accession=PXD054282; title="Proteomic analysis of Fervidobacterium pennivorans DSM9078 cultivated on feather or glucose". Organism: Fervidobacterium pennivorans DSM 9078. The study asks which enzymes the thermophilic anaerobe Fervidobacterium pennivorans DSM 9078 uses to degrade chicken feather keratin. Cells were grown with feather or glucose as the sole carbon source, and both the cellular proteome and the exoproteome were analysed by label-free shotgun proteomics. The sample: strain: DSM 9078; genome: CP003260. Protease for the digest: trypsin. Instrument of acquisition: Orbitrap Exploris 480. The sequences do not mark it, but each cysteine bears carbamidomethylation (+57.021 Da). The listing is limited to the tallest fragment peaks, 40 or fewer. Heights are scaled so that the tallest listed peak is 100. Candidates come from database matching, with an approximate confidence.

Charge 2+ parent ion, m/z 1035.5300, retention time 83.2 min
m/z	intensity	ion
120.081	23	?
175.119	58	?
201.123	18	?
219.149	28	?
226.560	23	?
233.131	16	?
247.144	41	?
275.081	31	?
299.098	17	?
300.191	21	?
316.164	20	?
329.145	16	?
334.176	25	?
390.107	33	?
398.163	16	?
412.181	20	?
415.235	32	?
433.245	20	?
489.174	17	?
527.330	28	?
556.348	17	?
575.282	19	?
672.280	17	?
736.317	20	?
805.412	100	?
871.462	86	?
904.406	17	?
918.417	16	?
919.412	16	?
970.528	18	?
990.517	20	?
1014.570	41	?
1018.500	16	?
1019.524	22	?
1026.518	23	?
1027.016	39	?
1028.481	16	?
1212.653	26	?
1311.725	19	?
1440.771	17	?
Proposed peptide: unassigned
Precursor neutral mass: 2069.045 Da